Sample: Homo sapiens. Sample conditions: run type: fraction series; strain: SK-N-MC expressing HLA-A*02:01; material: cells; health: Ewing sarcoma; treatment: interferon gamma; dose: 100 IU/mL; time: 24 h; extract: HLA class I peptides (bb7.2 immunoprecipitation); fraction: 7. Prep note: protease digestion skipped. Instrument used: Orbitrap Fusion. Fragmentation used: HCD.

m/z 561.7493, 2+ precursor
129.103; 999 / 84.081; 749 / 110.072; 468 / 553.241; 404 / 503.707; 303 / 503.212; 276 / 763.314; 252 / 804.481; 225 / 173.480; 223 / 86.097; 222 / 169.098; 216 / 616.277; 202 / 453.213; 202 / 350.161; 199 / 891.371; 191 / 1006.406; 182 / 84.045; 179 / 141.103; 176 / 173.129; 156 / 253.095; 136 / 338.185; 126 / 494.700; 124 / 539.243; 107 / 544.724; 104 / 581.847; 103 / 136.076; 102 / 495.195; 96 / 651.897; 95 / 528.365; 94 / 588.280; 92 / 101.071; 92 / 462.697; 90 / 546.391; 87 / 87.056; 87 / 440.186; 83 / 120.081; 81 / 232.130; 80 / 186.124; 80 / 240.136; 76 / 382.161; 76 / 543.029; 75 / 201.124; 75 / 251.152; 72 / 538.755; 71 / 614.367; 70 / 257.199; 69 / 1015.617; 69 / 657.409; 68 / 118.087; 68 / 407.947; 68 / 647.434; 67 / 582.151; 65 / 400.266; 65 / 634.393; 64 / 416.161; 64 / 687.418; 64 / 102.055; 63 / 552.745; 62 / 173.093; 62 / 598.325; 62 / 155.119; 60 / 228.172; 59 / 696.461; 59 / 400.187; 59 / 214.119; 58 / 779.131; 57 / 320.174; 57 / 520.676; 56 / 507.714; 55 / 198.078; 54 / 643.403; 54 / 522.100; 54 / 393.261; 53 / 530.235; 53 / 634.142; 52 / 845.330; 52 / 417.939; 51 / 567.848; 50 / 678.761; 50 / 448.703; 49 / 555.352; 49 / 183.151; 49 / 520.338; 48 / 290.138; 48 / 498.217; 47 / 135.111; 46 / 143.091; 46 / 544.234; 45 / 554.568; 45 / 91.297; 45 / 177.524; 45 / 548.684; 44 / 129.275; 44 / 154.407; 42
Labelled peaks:
mz,ion
84.05,imm Q-NH3
86.10,imm L/I
87.06,imm N
101.07,imm Q
110.07,imm H
118.09,y1
136.08,imm Y
173.13,a2
201.12,b2
214.12,y2-H2O
232.13,y2
320.17,b3-H2O
338.19,b3
382.16,b6^2
416.16,internal HDY
453.21,b4
494.70,b8-NH3^2
503.21,b8^2
552.75,precursor-H2O^2
553.24,precursor-NH3^2
588.28,a5
616.28,b5
763.31,b6
891.37,b7
Putative IDs:
1. SLHDYM(+15.99)QNV, 99%
Formula: C47H71N13O17S
Theoretical neutral mass: 1121.4812 Da
Explained intensity: 34%
Precursor neutral mass: 1121.484 Da
Order not shown by the fragments: S1-L2